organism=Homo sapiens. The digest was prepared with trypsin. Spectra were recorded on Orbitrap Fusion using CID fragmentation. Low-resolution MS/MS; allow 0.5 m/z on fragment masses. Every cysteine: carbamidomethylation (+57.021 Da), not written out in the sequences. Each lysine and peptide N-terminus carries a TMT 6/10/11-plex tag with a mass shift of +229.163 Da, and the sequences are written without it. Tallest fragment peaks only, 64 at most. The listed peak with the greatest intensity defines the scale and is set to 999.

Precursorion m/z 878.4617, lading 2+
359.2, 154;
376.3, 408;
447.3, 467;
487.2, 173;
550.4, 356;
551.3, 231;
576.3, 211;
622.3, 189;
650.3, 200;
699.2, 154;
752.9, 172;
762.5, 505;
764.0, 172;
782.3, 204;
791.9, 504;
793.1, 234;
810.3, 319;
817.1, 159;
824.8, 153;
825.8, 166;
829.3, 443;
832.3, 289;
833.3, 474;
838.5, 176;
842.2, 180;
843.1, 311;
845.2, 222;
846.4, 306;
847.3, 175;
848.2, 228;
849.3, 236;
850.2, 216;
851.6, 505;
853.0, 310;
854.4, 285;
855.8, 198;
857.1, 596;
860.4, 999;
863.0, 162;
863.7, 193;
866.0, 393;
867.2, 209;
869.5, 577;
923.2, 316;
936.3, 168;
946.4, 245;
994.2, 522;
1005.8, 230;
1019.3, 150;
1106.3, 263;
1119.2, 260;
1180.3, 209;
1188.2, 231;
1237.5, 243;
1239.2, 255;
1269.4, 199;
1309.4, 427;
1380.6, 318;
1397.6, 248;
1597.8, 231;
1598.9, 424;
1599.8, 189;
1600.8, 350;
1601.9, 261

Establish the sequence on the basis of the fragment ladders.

The precursor at m/z 878.4617, charge 2+, has a neutral mass of 1754.909 Da.

The y series goes from the C-terminus, and its starting value is water plus a proton (19.018):
y1 376.3: +357.3 = K(+229.16)
y2 447.3: +71.0 = A
y3 576.3: +129.0 = E
y4 762.5: +186.2 = W
y5 833.3: +70.8 = A
y6 946.4: +113.1 = L/I
y7 1106.3: +159.9 = C(+57.02)
y8 1269.4: +163.1 = Y
y9 1397.6: +128.2 = Q
From the end of the y ladder to the whole peptide (MH+): 358.3 = E with the terminal +229.16

For the b series, read from the N-terminus and start from a proton (1.007):
b2 487.2: +486.2 = perhaps A + W, or C(+57.02) + P, or E + Q, or R + T, after taking off the terminal +229.16 (order unknown)
b3 650.3: +163.1 = Y
b4 810.3: +160.0 = C(+57.02)
b5 923.2: +112.9 = L/I
b6 994.2: +71.0 = A
b7 1180.3: +186.1 = W
b8 1309.4: +129.1 = E
b9 1380.6: +71.2 = A
Final b -> MH+ less water: 357.3 = K(+229.16)

The spectrum is assigned to EQYCLAWEAK, calculated mass 1754.907 Da. These steps cannot tell L from I.

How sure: 0.99
Fragment ions: 869.5 [parent-H2O++] | 994.2 [b6+] | 762.5 [y4+] | 833.3 [y5+] | 447.3 [y2+] | 1309.4 [b8+] | 376.3 [y1+] | 810.3 [b4+] | 1380.6 [b9+] | 923.2 [b5+] | 1106.3 [y7+] | 1397.6 [y9+] | 946.4 [y6+] | 576.3 [y3+] | 1180.3 [b7+] | 782.3 [a4+] | 650.3 [b3+] | 1269.4 [y8+] | 622.3 [a3+] | 487.2 [b2+] | 359.2 [b1+ or y1-NH3+] | 699.2 [y9++]